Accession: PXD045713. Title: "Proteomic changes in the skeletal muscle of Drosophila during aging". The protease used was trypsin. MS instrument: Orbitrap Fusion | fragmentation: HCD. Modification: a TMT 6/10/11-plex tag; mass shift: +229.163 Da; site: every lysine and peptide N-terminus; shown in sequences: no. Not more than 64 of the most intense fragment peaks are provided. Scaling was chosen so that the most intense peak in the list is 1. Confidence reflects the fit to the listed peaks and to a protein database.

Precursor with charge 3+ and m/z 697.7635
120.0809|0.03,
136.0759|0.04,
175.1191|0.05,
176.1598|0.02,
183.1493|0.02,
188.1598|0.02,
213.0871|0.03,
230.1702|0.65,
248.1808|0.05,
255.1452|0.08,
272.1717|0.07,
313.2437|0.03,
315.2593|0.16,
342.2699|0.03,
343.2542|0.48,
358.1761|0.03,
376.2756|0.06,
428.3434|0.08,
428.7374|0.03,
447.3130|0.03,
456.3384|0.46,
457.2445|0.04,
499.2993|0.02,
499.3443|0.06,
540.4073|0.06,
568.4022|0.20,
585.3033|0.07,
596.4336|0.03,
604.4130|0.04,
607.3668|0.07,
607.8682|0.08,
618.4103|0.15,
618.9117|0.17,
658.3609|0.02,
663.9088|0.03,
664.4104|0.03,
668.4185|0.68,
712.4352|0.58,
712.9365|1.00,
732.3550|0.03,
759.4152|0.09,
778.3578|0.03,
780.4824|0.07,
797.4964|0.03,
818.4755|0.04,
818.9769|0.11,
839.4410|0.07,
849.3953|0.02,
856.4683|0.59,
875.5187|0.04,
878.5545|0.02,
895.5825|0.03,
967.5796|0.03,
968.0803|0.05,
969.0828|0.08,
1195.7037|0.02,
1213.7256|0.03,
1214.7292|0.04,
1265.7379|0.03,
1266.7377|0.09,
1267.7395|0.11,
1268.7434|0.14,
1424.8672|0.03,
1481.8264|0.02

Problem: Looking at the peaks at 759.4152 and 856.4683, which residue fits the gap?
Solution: A difference of 97.0531 is observed; it matches proline (P), residue mass 97.0528.

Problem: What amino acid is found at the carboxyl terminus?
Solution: Arginine (R).

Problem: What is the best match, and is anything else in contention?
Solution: LLPDPLKPPYVQPR
Reliability: 99%

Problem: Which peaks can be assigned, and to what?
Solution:
136.0759  immonium Y
175.1191  y1
213.0871  int PD
230.1702  tag ion
255.1452  y2-NH3
272.1717  y2
315.2593  a1
343.2542  b1
358.1761  int PPY
428.3434  a2
428.7374  y7 2+
456.3384  b2
457.2445  int PPYV
499.2993  y4
568.4022  int PLK
585.3033  int PPYVQ
607.3668  y8 2+
607.8682  y8 2+ M+1
618.4103  b7 2+
618.9117  b7 2+ M+1
663.9088  y9 2+
664.4104  y9 2+ M+1
668.4185  b4
712.4352  y10 2+
759.4152  y6
780.4824  int PDPLK
818.4755  y12 2+
839.4410  y7-NH3
856.4683  y7
878.5545  b6
1213.7256  y8
1214.7292  y8 M+1

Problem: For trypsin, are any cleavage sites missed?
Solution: No missed sites.

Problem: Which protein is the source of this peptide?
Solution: Mitochondrial import inner membrane translocase subunit TIM50-C (ttm50, Q9W4V8), residues 215 to 228.